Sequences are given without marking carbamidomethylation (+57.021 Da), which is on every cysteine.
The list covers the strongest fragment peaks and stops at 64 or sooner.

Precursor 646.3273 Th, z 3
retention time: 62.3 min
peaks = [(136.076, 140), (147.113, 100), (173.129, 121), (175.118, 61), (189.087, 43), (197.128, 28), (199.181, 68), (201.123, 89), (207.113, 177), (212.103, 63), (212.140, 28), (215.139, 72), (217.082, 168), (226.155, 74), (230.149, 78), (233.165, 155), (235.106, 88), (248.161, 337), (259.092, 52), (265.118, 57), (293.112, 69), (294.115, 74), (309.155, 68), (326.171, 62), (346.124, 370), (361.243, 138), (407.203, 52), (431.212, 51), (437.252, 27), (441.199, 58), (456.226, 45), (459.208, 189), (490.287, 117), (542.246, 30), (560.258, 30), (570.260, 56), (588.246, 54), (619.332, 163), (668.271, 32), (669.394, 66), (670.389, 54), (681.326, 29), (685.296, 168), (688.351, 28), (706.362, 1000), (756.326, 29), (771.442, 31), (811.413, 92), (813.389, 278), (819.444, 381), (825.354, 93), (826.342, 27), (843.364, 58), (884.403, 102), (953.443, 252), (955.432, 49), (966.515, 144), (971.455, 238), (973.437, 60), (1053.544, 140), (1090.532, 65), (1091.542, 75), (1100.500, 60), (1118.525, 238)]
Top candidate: KPPNFNDASFISEEITK
Conf.: secure
Modified residues: none
Formula: C87H133N21O29
Error: +1.2 ppm
Explained intensity: 75%
Backbone bonds with an ion: 12 of 16
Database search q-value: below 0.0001
Species: Dreissena polymorpha
Observed mass: 1935.960 Da
Residues the ladder does not order: K1-P2, P3-N4, F5-D7
Peak identities: 147.113 y1, 248.161 y2, 361.243 y3, 490.287 y4, 619.332 y5, 706.362 y6, 819.444 y7, 966.515 y8, 1053.544 y9, 226.155 b2, 437.252 b4, 813.389 b7, 971.455 b9, 1118.525 b10, 230.149 y2-H2O, 688.351 y6-H2O, 953.443 b9-H2O, 1090.532 a10, 173.129 int. IS-CO, 189.087 int. SE-CO, 197.128 int. IT-H2O, 201.123 int. IS, 207.113 int. SF-CO, 212.103 int. PN, 215.139 int. IT, 217.082 int. SE, 235.106 int. SF, 259.092 int. EE, 309.155 int. PPN, 346.124 int. SEE, 456.226 int. PPNF, 459.208 int. ISEE, 685.296 int. PPNFND, 1091.542 a10 isotope

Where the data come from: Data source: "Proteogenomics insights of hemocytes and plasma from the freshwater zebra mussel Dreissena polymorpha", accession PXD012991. Source species: Dreissena polymorpha. The protease here was trypsin. Mass spectrometer: Q Exactive.